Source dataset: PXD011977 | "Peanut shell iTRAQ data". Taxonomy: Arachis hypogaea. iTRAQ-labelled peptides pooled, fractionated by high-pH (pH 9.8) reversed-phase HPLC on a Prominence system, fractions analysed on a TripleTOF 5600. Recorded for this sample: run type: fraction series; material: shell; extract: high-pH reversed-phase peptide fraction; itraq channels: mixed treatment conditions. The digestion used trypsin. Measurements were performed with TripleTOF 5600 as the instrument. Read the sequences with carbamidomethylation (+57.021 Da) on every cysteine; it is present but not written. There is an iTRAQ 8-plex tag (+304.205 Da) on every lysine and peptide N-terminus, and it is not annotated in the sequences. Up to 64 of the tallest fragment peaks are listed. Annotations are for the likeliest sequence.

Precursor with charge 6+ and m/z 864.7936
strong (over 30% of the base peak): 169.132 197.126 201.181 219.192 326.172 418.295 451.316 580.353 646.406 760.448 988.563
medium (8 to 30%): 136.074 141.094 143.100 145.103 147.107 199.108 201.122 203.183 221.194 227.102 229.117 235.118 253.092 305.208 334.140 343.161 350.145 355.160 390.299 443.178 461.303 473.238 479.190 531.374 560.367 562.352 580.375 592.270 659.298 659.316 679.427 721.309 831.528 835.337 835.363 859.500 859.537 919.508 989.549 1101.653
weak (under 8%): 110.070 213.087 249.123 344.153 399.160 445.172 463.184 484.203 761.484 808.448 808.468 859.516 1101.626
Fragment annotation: 451.316 y1+; 580.353 y2+; 679.427 y3+; 808.468 y4+; 418.295 b1+; 531.374 b2+; 646.406 b3+; 760.448 b4+; 859.516 b5+; 988.563 b6+; 562.352 y2-H2O+; 919.508 y5-NH3+; 390.299 a1+; 169.132 internal-PV-CO; 197.126 internal-PV; 199.108 internal-EP-CO; 201.122 internal-LD-CO; 213.087 internal-PD; 227.102 internal-EP; 229.117 internal-LD; 235.118 internal-PH; 253.092 internal-HD; 326.172 internal-PVE; 334.140 internal-FAD; 343.161 internal-LDN; 350.145 internal-PHD; 355.160 internal-PEQ; 443.178 internal-PDET; 463.184 internal-EFAD; 473.238 internal-PVEF; 479.190 internal-EPHD; 484.203 internal-PEQE; 592.270 internal-PHDEL; 659.298 internal-PVEFAD; 721.309 internal-PHDELE; 110.070 immonium H
Match: ILDNVELPVEFADVLVKPDETIEPHDELENPEQEVEK (90%)
PTMs: only the fixed ones
Molecular formula: C210[13C]21H368N53[15N]3O77
Error: -0.7 ppm
Matched intensity: 65%
Measured neutral mass: 5182.718 Da